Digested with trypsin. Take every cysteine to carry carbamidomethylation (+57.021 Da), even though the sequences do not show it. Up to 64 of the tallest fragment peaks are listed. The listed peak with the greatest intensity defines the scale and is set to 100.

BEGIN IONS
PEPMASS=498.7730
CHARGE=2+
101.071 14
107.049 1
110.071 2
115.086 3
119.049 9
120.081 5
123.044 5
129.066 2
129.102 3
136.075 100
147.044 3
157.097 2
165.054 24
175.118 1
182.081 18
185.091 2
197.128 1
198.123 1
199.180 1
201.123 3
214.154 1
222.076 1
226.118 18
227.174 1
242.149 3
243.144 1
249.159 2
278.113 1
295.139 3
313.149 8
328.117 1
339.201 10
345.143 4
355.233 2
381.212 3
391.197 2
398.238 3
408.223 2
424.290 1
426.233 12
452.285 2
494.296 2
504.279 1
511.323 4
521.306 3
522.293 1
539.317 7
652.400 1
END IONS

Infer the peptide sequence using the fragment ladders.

The precursor m/z of 498.7730 at charge 2+ translates to a neutral mass of 995.531 Da.

b series (read from the N-terminus; start 1.007, a proton):
b2 185.091: +184.084 = a gap that could be P + S
b3 313.149: +128.058 = Q
b4 426.233: +113.084 = L/I
b5 539.317: +113.084 = L/I
b6 652.400: +113.083 = L/I
Gap between the last b ion and the whole peptide (MH+, less water): 326.13 = perhaps Y + Y

These singly charged ions give only part of the sequence: [184.084 Da]QLLL[326.13 Da]. Any L could be I.

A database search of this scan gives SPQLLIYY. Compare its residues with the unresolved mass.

Gap 184.084 -> SP (184.085)
Gap 326.13 -> YY (326.127)
Whole peptide: calculated 995.533 Da, measured 995.531.

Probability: 99%
Ions assigned:
mz,ion
101.071,imm Q
136.075,imm Y
157.097,a2
182.081,y1
185.091,b2
198.123,int(PQ-CO)
199.180,int(LL-CO)
214.154,int(QL-CO)
226.118,int(PQ)
227.174,int(LL)
242.149,int(QL)
295.139,b3-H2O
313.149,b3
339.201,int(PQL)
345.143,y2
355.233,int(QLL)
398.238,a4
408.223,b4-H2O
426.233,b4
452.285,int(PQLL)
511.323,a5
521.306,b5-H2O
522.293,b5-NH3
539.317,b5
652.400,b6